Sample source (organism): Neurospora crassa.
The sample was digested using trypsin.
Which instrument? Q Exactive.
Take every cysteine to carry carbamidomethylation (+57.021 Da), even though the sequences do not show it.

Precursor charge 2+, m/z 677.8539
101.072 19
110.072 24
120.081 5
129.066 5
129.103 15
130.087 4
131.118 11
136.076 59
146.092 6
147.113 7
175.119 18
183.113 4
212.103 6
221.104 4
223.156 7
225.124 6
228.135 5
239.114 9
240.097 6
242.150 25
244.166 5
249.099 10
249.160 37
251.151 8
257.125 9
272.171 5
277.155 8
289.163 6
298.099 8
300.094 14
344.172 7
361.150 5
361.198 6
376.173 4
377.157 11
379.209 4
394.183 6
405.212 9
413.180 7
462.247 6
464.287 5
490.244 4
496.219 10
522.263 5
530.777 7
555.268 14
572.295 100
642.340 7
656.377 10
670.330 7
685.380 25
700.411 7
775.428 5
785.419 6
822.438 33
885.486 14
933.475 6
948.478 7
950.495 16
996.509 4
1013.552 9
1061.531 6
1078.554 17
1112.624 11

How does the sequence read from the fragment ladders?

From precursor m/z 677.8539 and charge 2+, the neutral mass comes to 1353.693 Da.

From a start of water plus a proton (19.018), the y ions read from the C-terminal end:
y1 175.119: +156.101 = R
y2 361.198: +186.079 = W
y4 572.295: +211.097 = possibly N + P
y5 685.380: +113.085 = L/I
y6 822.438: +137.058 = H
y7 950.495: +128.057 = Q
y8 1078.554: +128.059 = Q
Remaining mass between the last y ion and MH+: 276.15 = possibly L/I + Y

The b series is read from the N-terminus and starts from a proton (1.007):
b2 277.155: +276.148 = possibly L/I + Y
b3 405.212: +128.057 = Q
b5 670.330: +265.118 = possibly H + Q

These steps get as far as <276.148>QQHL<211.097>WR, leaving the gaps open. Mass does not tell L from I, so L stands for either.

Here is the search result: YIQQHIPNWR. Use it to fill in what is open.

276.148 Da is YI, whose residues add up to 276.147.
211.097 Da is PN, whose residues add up to 211.096.
Its calculated mass is 1353.694 Da, and the precursor gives 1353.693.

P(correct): 99%
What each peak is:
* 101.072 = immonium Q
* 110.072 = immonium H
* 136.076 = immonium Y
* 175.119 = y1
* 212.103 = int. PN
* 223.156 = int. HI-CO
* 242.150 = int. IQ
* 249.160 = a2
* 251.151 = int. HI
* 257.125 = int. QQ
* 277.155 = b2
* 344.172 = y2-NH3
* 361.198 = y2
* 379.209 = int. QHI
* 394.183 = int. QQH
* 405.212 = b3
* 462.247 = int. HIPN
* 555.268 = y4-NH3
* 572.295 = y4
* 642.340 = a5
* 670.330 = b5
* 685.380 = y5
* 822.438 = y6
* 933.475 = y7-NH3
* 950.495 = y7
* 1061.531 = y8-NH3
* 1078.554 = y8